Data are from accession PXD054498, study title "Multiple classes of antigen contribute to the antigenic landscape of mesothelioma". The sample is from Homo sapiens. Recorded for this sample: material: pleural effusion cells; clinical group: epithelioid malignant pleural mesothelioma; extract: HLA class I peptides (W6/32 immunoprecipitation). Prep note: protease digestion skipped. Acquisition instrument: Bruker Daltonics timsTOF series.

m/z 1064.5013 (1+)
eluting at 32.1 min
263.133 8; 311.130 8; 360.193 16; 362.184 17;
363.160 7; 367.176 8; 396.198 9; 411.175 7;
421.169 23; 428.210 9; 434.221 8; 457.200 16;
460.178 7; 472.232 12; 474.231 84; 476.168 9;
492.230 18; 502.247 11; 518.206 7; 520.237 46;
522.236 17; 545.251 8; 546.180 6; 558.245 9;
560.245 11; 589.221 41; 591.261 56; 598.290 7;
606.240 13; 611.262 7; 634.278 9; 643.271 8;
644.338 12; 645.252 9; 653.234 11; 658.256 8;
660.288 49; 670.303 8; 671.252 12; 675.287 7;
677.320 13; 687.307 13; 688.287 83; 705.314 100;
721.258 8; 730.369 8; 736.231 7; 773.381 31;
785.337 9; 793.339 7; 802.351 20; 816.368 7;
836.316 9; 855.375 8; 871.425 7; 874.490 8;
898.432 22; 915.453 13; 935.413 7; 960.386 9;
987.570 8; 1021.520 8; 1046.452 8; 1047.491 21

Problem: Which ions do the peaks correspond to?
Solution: y3+ +PLM = 360.193 | y4+ +N = 474.231 | y6+ +VA = 644.338 | y7+ +E = 773.381 | b3+ +YQE = 421.169 | b4+ +V = 520.237 | b6+ +AN = 705.314 | b8+ +PL = 915.453 | y4-NH3+ = 457.200 | b6-H2O+ = 687.307 | b6-NH3+ = 688.287 | b7-NH3+ = 785.337 | b8-NH3+ = 898.432 | a6+ = 677.320 | internal QEVA = 428.210

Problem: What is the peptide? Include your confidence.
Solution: YQEVANPLM [0.99]

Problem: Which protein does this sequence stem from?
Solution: Inter-alpha-trypsin inhibitor heavy chain H4 (ITIH4, Q3T052, Bos taurus), residues 455 to 463.